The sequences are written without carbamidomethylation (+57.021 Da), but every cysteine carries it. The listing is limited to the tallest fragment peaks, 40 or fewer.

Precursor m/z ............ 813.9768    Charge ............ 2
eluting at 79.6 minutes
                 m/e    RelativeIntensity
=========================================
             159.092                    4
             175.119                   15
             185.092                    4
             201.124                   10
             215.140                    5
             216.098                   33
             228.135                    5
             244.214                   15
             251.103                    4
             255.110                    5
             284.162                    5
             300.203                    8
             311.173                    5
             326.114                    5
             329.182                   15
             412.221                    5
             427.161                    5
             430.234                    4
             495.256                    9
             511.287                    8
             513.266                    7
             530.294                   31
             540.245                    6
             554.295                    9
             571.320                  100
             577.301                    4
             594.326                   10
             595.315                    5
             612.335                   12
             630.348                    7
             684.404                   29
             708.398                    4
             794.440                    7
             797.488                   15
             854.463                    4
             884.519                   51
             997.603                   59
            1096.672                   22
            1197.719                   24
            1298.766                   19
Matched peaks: y1 +R = 175.119; y5 = 571.320; y6 +L = 684.404; y7 +L = 797.488; y8 +S = 884.519; y9 +I = 997.603; y10 +V = 1096.672; y11 +T = 1197.719; y12 +T = 1298.766; b2 +TN = 216.098; b3 +L = 329.182; b4 +T = 430.234; b6 +TV = 630.348; y5-17 = 554.295; b3-18 = 311.173; b4-18 = 412.221; b5-18 = 513.266; b6-18 = 612.335; int(TV) = 201.124; int(LT) = 215.140; int(NL) = 228.135
Suggested sequence: TNLTTVISLLPPTTR
Confidence: 99%
Close rivals: none
Precursor error: +2.3 ppm
Matched intensity: 76%
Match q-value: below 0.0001
Protein match: Protein transport protein SEC23 (EHI_008730, A0A8U0WPW4)
Protein's organism: Entamoeba histolytica
Observed mass: 1625.939 Da
Stretches of unproven order: T1-N2, P11-T14

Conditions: Derived from Entamoeba histolytica HM-1:IMSS. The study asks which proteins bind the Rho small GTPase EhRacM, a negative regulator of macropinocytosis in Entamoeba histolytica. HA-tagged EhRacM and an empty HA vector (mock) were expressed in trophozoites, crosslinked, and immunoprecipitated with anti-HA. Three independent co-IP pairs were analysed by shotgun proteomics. The sample: strain: HM-1:IMSS; material: trophozoites; genotype: HA-EhRacM overexpression; treatment: DSP crosslinking; medium: BIS medium; extract: anti-HA co-immunoprecipitation eluate. The peptides come from proteins digested with trypsin. Which instrument? Orbitrap Fusion Lumos.